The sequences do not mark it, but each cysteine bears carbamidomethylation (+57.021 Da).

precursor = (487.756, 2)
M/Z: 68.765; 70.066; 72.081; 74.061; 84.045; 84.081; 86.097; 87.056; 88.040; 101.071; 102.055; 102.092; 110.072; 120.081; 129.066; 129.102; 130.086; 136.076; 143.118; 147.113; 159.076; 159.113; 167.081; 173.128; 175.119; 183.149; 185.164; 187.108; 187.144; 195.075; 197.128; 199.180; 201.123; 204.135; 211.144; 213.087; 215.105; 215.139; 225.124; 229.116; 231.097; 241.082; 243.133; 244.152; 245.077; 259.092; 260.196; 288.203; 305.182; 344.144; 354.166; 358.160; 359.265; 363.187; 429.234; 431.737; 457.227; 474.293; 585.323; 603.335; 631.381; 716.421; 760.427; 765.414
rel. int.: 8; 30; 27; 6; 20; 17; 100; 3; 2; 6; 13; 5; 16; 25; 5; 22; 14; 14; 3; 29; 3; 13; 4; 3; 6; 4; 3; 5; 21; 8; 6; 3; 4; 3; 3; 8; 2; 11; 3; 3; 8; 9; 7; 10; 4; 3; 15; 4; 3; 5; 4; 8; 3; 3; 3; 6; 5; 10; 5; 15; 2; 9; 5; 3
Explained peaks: 72.081 is imm. V, 84.045 is imm. E-H2O, 84.081 is imm. K-NH3, 86.097 is imm. L/I, 88.040 is imm. D, 102.055 is a(1), 129.102 is y(1)-H2O, 130.086 is y(1)-NH3, 147.113 is y(1), 187.108 is int. DV-CO, 215.105 is int. DV, 215.139 is int. EL-CO, 225.124 is int. EL-H2O, 231.097 is a(2), 241.082 is b(2)-H2O, 243.133 is int. EL, 245.077 is int. ED, 259.092 is b(2), 260.196 is y(2), 344.144 is int. EDV, 354.166 is b(3)-H2O, 358.160 is int. LED, 359.265 is y(3), 457.227 is int. LEDV, 474.293 is y(4), 585.323 is y(5)-H2O, 603.335 is y(5), 716.421 is y(6)
Hits: {"EELEDVIK": "confident"}
Modifications: none | Chemical formula: C42H71N9O17 | Monoisotopic mass: 973.4968 Da | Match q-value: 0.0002 | Organism: Danio rerio | Observed mass: 973.497 Da

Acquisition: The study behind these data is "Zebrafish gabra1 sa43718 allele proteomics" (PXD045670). Taxon: Danio rerio. Sample conditions: material: whole brain homogenate. Digestion: trypsin. Data were collected on Q Exactive.